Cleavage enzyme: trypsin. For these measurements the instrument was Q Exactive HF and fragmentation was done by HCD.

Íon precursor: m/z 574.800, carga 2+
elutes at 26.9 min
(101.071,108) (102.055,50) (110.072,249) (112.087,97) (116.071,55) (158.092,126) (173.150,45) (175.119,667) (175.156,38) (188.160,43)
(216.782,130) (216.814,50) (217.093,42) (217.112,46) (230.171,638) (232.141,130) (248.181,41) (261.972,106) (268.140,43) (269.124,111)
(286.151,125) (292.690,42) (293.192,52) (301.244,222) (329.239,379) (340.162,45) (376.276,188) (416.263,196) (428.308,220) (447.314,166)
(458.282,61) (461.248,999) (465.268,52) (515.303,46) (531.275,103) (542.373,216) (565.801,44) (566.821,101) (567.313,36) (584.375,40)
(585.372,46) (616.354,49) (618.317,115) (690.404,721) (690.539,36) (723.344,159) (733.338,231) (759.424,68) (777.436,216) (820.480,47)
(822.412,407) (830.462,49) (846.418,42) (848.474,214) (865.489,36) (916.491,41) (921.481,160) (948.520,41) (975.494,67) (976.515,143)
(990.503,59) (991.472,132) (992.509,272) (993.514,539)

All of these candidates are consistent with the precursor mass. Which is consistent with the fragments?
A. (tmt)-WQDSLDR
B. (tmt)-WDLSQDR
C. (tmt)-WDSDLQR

C, (tmt)-WDSDLQR.

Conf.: strong
What each peak is: 175.119 [y1] | 416.263 [y3] | 531.275 [b2] | 618.317 [b3] | 733.338 [b4] | 846.418 [b5] | 158.092 [y1-NH3] | 286.151 [y2-NH3] | 565.801 [precursor-H2O++] | 101.071 [imm Q] | 112.087 [imm R-NH3] | 230.171 [whole tag]